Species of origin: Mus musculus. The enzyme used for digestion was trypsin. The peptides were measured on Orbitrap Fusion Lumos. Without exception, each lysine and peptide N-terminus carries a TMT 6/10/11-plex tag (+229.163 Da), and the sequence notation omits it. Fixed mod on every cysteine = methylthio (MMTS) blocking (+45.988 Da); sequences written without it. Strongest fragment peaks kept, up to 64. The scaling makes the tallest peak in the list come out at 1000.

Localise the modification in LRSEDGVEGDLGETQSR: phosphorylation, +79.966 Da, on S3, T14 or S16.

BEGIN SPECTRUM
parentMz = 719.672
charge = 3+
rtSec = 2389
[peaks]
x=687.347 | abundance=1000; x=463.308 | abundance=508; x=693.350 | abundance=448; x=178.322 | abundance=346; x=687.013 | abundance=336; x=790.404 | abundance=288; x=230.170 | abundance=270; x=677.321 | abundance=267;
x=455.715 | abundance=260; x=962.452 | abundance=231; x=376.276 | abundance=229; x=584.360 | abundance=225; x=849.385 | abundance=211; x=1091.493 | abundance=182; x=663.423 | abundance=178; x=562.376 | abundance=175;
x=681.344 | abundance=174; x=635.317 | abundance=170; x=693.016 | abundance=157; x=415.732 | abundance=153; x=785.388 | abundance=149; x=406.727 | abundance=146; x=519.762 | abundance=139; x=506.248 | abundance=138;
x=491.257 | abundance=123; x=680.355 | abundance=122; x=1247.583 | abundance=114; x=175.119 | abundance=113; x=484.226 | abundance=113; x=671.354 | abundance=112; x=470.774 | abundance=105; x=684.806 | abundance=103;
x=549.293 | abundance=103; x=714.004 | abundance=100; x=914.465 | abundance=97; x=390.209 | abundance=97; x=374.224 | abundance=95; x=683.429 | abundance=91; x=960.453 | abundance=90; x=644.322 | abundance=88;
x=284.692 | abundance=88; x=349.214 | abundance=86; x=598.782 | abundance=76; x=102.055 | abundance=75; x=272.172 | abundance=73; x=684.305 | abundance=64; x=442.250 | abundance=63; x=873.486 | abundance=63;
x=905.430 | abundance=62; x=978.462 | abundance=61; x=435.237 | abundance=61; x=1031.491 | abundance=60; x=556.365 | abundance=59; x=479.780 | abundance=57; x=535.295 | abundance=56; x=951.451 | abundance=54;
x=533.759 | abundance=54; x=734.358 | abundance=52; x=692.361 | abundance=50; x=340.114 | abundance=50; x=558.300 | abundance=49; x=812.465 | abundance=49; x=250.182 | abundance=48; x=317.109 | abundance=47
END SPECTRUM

Ion(s) b(5)++ at 455.715, y(6) at 677.321 and y(7) at 790.404: match for S3, no match for T14. b(5)++ at 455.715, y(6) at 677.321 and y(7) at 790.404 can be explained by S3 but not by S16. Localized to S3: LRS[Phospho]EDGVEGDLGETQSR.

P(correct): 99%
Annotated peaks:
mz,ion
102.055,E immonium
175.119,y(1)
230.170,cleaved tag
250.182,b(2)++
284.692,b(3)-H3PO4++
349.214,b(4)-H3PO4++
390.209,y(3)
406.727,b(5)-H3PO4++
435.237,b(6)-H3PO4++
455.715,b(5)++
484.226,b(6)++
491.257,y(4)
533.759,b(7)++
549.293,b(8)-H3PO4++
635.317,b(10)-H3PO4++
677.321,y(6)
684.305,b(10)++
684.806,b(10)++ 13C
687.013,precursor-H3PO4+++
790.404,y(7)
905.430,y(8)
962.452,y(9)
1091.493,y(10)
1247.583,y(12)